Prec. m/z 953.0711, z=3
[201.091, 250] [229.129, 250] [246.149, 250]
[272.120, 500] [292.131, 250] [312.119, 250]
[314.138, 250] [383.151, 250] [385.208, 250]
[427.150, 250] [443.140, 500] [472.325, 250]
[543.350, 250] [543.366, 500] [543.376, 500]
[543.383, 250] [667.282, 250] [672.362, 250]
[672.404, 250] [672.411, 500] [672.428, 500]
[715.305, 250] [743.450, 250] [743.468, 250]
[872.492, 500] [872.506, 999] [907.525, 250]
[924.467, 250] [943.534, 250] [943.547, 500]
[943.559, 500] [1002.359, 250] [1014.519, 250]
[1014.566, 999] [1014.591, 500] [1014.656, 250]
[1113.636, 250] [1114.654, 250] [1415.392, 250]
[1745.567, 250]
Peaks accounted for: 472.325 y(4), 543.366 y(5), 672.404 y(6), 743.450 y(7), 872.492 y(8), 943.534 y(9), 1014.566 y(10), 1113.636 y(11), 1415.392 b(12), 229.129 y(2)-NH3
Candidates:
#1 GEDS(ph)EEDEEDAEEAEVAAEAEALLAR 90%
Formula: C111H174N29O57P
Calculated mass: 2856.1346 Da
Precursor mass error: +19.9 ppm
Intensity explained: 27%
Bonds covered: 9 of 25
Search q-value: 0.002
Source protein: Uncharacterized protein (CHLRE_06g255950v5, A0A2K3DMD4)
Position in protein: 251-276
Organism: Chlamydomonas reinhardtii
Precursor neutral mass: 2856.191 Da
Order not fixed by the main ion series: G1-E12, E13-E15, L23-R26

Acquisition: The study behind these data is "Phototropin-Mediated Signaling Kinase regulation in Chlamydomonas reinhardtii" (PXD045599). This sample is of Chlamydomonas reinhardtii origin. The proteins underwent trypsin digestion. Recorded on TripleTOF 5600.